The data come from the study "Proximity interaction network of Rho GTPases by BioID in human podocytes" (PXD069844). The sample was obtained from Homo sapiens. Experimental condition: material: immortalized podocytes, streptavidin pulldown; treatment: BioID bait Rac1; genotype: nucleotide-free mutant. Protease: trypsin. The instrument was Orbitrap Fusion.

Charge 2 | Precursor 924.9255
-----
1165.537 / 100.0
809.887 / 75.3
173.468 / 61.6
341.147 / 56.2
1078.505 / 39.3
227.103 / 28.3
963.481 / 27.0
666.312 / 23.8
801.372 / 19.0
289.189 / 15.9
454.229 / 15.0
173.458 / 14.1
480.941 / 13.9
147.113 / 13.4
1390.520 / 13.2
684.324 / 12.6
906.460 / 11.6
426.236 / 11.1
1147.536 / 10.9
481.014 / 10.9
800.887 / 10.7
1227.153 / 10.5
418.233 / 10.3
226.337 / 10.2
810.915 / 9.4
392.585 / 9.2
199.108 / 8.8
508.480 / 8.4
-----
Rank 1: ETPENLSN(deam)GTSSNVEAAK 90%
Modified residues: deamidation on N8
Explained intensity: 73%
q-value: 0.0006
Species: Homo sapiens
Stretches of unproven order: E1-T2, P3-L6, T10-V14
Interpreted peaks:
y1	147.113
y3	289.189
y4	418.233
y9	906.460
y10	963.481
y11	1078.505
y12	1165.537
y16^2+	809.887
b6	684.324
y12-H2O	1147.536
y16-H2O^2+	800.887
y16-NH3^2+	801.372
b6-H2O	666.312
internal TP	199.108
internal PE	227.103
internal PEN	341.147
internal PENL	454.229